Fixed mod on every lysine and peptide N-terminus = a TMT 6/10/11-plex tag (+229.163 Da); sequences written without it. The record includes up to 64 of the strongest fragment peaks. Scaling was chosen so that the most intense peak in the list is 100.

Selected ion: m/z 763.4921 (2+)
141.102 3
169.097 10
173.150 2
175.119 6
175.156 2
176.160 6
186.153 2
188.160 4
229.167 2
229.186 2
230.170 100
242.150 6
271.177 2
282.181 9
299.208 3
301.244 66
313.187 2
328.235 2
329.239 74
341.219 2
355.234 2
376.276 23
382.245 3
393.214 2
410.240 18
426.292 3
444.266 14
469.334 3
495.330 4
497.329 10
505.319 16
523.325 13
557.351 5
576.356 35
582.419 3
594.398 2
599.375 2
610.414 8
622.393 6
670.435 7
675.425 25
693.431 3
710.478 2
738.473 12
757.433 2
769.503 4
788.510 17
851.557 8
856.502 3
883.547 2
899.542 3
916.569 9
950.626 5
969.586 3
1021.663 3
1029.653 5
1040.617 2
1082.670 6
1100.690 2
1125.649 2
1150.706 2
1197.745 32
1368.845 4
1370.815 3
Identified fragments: y1 +K = 376.276, y2 +E = 505.319, y3 +A = 576.356, y4 +V = 675.425, y5 +L = 788.510, y6 +Q = 916.569, y7 +L = 1029.653, y8 +A = 1100.690, y9 +P = 1197.745, y9 2+ = 599.375, b1 +V = 329.239, b2 +P = 426.292, b3 +A = 497.329, b4 +L = 610.414, b5 +Q = 738.473, b6 +L = 851.557, b7 +V = 950.626, b8 +A = 1021.663, b9 +E = 1150.706, y6-NH3 = 899.542, y8-H2O = 1082.670, a1 = 301.244, a3 = 469.334, a4 = 582.419, a5 = 710.478, int PA-CO = 141.102, int PA = 169.097, int LQ = 242.150, int PAL = 282.181, int ALQ = 313.187, int QLV = 341.219, int LQL = 355.234, int PALQ = 410.240, int PALQL = 523.325, int PALQLV = 622.393, tag ion = 230.170
Best hit: VPALQLVAEK (0.99)
Monoisotopic mass: 1524.9645 Da
Mass error: +3.4 ppm
Backbone bonds with an ion: 9 of 9
Observed mass: 1524.970 Da

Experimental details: The biological source of the sample is Drosophila melanogaster. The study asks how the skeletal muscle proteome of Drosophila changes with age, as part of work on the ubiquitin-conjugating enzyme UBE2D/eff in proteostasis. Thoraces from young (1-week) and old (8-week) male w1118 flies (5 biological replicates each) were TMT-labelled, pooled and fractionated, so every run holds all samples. Experimental condition: run type: fraction series; strain: w1118; material: thorax (skeletal muscle), male; mixed conditions: age 1 week and 8 weeks; fraction: 9. Protease for the digest: trypsin. Measured on Orbitrap Fusion (HCD).